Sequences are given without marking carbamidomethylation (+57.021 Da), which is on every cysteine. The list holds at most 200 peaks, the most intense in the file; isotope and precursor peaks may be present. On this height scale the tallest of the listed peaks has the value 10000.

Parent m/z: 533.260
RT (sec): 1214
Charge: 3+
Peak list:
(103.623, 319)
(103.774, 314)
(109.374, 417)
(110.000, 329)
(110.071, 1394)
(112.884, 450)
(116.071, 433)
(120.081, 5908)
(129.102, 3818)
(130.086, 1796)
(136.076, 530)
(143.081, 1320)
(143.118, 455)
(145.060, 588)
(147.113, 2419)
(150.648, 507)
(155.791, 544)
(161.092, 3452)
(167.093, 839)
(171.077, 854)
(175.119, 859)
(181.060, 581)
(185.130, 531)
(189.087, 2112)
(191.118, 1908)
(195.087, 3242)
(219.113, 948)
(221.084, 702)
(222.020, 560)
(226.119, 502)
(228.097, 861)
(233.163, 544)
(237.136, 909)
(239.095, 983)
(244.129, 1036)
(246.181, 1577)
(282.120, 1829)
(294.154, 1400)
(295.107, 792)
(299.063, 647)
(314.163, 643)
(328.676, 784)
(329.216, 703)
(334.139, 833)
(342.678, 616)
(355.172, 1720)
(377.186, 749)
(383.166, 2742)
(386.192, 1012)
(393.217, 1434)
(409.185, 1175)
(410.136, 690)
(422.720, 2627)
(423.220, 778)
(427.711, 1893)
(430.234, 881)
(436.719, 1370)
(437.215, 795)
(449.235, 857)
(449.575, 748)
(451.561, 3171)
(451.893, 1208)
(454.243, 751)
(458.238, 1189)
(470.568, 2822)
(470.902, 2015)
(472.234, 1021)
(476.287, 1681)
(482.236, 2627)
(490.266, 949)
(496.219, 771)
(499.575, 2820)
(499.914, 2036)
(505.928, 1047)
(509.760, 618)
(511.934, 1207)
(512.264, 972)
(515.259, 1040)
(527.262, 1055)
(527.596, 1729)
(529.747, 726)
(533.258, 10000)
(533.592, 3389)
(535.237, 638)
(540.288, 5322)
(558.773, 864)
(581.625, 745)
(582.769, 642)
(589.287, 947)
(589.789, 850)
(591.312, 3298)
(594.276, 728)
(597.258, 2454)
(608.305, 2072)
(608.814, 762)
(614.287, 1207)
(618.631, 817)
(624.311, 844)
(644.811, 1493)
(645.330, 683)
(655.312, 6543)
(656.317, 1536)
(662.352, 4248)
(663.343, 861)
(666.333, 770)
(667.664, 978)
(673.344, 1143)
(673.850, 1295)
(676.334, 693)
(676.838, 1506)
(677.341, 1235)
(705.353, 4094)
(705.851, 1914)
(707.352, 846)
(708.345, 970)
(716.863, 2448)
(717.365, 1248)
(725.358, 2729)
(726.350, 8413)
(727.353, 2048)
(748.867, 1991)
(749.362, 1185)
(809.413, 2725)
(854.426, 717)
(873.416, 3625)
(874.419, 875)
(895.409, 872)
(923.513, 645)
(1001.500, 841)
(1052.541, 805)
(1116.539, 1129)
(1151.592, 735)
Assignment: TSGHVDKFADFM(ox)VK (99%)
Bond coverage: 13 of 13 | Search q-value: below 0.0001 | Protein match: Glycine--tRNA ligase (GARS1, P41250) | Precursor neutral mass: 1596.758 Da | Residues the ladder does not order: none
Assignments: 533.258 [precursor 3+] | 726.350 [y6] | 655.312 [y5] | 120.081 [immonium F] | 540.288 [y4] | 662.352 [y6-CH4SO] | 705.353 [y12 2+] | 129.102 [y1-H2O] | 873.416 [y7] | 161.092 [a2] | 533.592 [precursor 3+ M+1] | 591.312 [y5-CH4SO] | 195.087 [int(GH)] | 451.561 [y11 3+] | 470.568 [y12 3+] | 499.575 [y13 3+] | 383.166 [b4] | 725.358 [b7] | 482.236 [b5] | 597.258 [b6] | 716.863 [y13-CH4SO 2+] | 147.113 [y1] | 189.087 [b2] | 608.305 [y10 2+] | 727.353 [y6 M+1] | 499.914 [y13 3+ M+1] | 470.902 [y12 3+ M+1] | 748.867 [y13 2+] | 705.851 [y12 2+ M+1] | 191.118 [int(FA-CO)] | 427.711 [b8-H2O 2+] | 282.120 [int(SGH)] | 130.086 [y1-NH3] | 527.596 [precursor-H2O 3+ M+1] | 355.172 [a4] | 476.287 [y4-CH4SO] | 246.181 [y2] | 656.317 [y5 M+1] | 676.838 [y11 2+] | 393.217 [y3] | 294.154 [int(GHV)] | 110.071 [immonium H] | 436.719 [b8 2+] | 673.850 [y12-CH4SO 2+ M+1] | 717.365 [y13-CH4SO 2+ M+1] | 677.341 [y11 2+ M+1] | 451.893 [y11 3+ M+1] | 749.362 [y13 2+ M+1] | 409.185 [int(GHVD)] | 673.344 [y12-CH4SO 2+] | 1116.539 [y9] | 527.262 [precursor-H2O 3+] | 244.129 [int(DK)] | 472.234 [b9 2+] | 490.266 [int(VDKF)] | 219.113 [int(FA)] | 237.136 [int(HV)] | 874.419 [y7 M+1] | 558.773 [y9 2+] | 228.097 [b3-H2O] | 171.077 [b2-H2O] | 707.352 [b7-H2O] | 1001.500 [y8] | 167.093 [int(GH-CO)] | 334.139 [int(FAD)] | 1052.541 [y9-CH4SO] | 437.215 [y7 2+] | 454.243 [a5] | 594.276 [b11-H2O 2+] | 529.747 [b10 2+] | 854.426 [b8-H2O] | 329.216 [y3-CH4SO] | 410.136 [int(DFM(ox))] | 145.060 [int(SG)]

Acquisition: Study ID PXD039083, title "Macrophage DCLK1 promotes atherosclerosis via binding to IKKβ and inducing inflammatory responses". Source organism: Homo sapiens. Recorded for this sample: strain: HEK293T; material: cell lysate immunoprecipitate; genotype: Flag-DCLK1 overexpression; extract: co-immunoprecipitation. enzyme=trypsin. Instrument: Q Exactive Plus (fragmentation by HCD).